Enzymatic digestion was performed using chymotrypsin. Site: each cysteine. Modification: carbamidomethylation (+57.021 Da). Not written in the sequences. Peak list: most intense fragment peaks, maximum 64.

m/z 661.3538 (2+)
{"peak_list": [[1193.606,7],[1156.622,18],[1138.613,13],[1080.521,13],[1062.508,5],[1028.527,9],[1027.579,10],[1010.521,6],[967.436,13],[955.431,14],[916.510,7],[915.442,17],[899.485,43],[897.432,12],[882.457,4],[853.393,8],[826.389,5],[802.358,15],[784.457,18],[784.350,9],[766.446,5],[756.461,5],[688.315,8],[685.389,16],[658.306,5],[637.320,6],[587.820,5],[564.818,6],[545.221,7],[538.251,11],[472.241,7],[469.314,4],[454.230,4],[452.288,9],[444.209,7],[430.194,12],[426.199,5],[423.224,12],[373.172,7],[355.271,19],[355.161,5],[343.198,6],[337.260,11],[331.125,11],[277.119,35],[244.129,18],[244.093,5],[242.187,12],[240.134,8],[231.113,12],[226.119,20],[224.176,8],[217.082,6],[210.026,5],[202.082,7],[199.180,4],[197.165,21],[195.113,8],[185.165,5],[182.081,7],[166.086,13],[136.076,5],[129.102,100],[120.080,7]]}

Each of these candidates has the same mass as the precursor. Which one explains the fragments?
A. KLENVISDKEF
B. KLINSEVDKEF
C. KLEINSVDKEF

The answer is KLINSEVDKEF, option B. Matched ions (b and y): 10 for A, 17 for B and 13 for C.

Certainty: 99%
What each peak is: imm. F 120.080, y1 166.086, int NS 202.082, int SE 217.082, b2-H2O 224.176, b2 242.187, int DK 244.129, y2-H2O 277.119, int NSE 331.125, b3-H2O 337.260, b6 2+ 343.198, int DKE-H2O 355.161, b3 355.271, int DKE 373.172, y3 423.224, int NSEV 430.194, int INSE 444.209, b4-NH3 452.288, b4 469.314, int EVDK 472.241, y4 538.251, y5 637.320, b6 685.389, a7 756.461, b7-H2O 766.446, b7 784.457, y7 853.393, b8-NH3 882.457, b8 899.485, y8 967.436, b9 1027.579, y9-H2O 1062.508, y9 1080.521, b10-H2O 1138.613, b10 1156.622, y10 1193.606